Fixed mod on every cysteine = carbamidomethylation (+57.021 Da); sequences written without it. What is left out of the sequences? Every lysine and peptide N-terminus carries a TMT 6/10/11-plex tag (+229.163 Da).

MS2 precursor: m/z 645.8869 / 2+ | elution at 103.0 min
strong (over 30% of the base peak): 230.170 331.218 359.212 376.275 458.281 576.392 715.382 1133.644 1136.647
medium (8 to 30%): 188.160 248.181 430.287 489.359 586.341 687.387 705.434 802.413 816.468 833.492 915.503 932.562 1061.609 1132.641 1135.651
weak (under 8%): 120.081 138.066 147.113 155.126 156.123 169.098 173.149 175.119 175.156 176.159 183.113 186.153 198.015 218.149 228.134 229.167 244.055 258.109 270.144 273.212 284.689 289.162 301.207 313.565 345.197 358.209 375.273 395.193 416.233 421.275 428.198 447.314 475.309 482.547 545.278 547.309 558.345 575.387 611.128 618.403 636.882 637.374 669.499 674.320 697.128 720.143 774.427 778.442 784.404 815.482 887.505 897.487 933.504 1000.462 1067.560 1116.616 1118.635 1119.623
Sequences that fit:
1. EVQESLK (99%)
Chemical formula: C51[13C]8H101N11[15N]2O18; Calculated monoisotopic mass: 1289.7597 Da; Bonds covered: 6 of 6; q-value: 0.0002; Protein: Histone-lysine N-methyltransferase SMYD3 (SMYD3, Q9H7B4); Neutral mass: 1289.759 Da; Order not shown by the fragments: none
Peak identities: int(VQ) (228.134) | intact tag (230.170) | int(QE) (258.109) | a1+ (331.218) | b1+ (359.212) | y1+ (376.275) | a2+ (430.287) | b2+ (458.281) | y2+ (489.359) | a3+ (558.345) | y3+ (576.392) | b3+ (586.341) | p-H2O++ (636.882) | p-NH3++ (637.374) | a4+ (687.387) | y4+ (705.434) | b4+ (715.382) | b5-H2O+ (784.404) | b5+ (802.413) | y5-H2O+ (815.482) | y5-NH3+ (816.468) | y5+ (833.492) | a6+ (887.505) | b6-H2O+ (897.487) | b6+ (915.503) | y6+ (932.562)

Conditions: Sampled organism(s): Homo sapiens. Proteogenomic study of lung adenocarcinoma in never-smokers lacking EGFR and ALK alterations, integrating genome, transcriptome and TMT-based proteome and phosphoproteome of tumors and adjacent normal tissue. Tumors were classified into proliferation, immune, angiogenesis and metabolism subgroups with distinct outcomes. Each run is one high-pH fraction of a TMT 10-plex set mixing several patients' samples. Recorded for this sample: material: lung tissue; clinical group: never-smoker lung adenocarcinoma without EGFR or ALK alteration; extract: tryptic peptides, high-pH reversed-phase fraction, global proteome; fraction: 4. Peptides were generated by digestion with trypsin. Mass spectrometer: Q Exactive. Fragmentation method: HCD.